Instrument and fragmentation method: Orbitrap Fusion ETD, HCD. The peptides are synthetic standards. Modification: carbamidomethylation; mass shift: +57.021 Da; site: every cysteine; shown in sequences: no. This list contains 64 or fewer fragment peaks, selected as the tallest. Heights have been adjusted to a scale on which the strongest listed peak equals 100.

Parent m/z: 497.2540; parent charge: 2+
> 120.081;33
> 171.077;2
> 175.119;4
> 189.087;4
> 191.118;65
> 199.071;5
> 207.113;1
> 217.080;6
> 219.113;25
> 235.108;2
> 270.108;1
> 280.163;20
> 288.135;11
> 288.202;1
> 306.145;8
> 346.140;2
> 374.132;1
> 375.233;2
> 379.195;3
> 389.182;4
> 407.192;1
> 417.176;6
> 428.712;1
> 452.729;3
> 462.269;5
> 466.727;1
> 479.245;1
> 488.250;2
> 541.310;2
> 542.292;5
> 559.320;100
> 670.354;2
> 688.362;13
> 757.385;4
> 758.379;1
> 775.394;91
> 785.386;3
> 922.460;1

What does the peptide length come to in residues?
The peptide is 9 residues long.

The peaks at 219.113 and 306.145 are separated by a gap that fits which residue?
Between the peaks lies a gap of 87.032, matching serine (S), for which the residue mass is 87.032.

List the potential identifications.
AFSEPSSLR (99%)

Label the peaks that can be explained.
559.320 = y5 | 775.394 = y7 | 191.118 = a2 | 120.081 = F immonium | 219.113 = b2 | 280.163 = y5^2 | 688.362 = y6 | 288.135 = b3-18 | 306.145 = b3 | 217.080 = int SE | 417.176 = b4-18 | 462.269 = y4 | 199.071 = int SE-18 | 542.292 = y5-17 | 757.385 = y7-18 | 189.087 = int SE-28 | 175.119 = y1 | 452.729 = y8-18^2 | 379.195 = y7-18^2 | 670.354 = y6-18 | 235.108 = int FS | 488.250 = precursor-18^2 | 541.310 = y5-18 | 375.233 = y3 | 758.379 = y7-18 isotope | 922.460 = y8 | 207.113 = int FS-28 | 288.202 = y2

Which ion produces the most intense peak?
m/z 559.320 is y5: the last 5 residues (PSSLR), charge 1+.